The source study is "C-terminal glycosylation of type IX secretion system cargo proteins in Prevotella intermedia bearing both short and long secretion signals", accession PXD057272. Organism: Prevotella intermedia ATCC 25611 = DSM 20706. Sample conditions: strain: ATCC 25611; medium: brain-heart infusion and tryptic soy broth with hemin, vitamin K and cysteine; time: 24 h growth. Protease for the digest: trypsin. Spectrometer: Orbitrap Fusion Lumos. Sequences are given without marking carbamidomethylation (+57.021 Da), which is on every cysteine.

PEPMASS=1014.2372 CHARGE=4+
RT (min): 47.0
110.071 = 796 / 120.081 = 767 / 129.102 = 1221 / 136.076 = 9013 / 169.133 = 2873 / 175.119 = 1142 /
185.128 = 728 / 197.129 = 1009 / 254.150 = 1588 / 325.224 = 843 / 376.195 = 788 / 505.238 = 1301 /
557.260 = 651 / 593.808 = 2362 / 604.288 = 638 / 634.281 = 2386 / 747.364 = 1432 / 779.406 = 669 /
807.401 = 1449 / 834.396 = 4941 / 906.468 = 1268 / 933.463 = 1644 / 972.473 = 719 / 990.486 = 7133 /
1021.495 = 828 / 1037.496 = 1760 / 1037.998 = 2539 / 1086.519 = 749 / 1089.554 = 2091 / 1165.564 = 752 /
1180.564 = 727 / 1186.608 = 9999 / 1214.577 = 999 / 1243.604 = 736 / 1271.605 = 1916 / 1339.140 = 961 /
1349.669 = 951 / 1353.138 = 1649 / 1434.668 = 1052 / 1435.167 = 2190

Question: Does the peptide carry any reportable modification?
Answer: None to report.

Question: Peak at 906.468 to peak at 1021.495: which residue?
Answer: Here the gap is 115.027, a match for aspartate (D) with its residue mass of 115.027.

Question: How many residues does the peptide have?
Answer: Length: 37 residues.

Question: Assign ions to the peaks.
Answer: 175.12 y1, 376.20 y3, 505.24 y4, 634.28 y5, 747.36 y6, 834.40 y7, 933.46 y8, 990.49 y9, 1089.55 y10, 1186.61 y11, 593.81 y11^2+, 1349.67 y12, 185.13 b2, 557.26 b5, 807.40 b7, 906.47 b8, 1021.50 b9, 1037.50 b19^2+, 1214.58 b22^2+, 1271.61 b24^2+, 1353.14 b25^2+, 1434.67 b26^2+, 972.47 y9-H2O, 779.41 a7, 169.13 internal-PV-CO, 197.13 internal-PV, 254.15 internal-PVG, 110.07 immonium H, 136.08 immonium Y, 1038.00 b19^2+ 13C, 1435.17 b26^2+ 13C

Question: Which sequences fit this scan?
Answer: LAEENIHVDLGSDQTSLHNPWAGGYYPVGVSLEESNR
P(correct): 0.99

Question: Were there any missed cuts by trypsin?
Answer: No, none.

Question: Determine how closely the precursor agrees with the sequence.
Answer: A theoretical m/z of 1014.2358 puts the error at +1.4 ppm.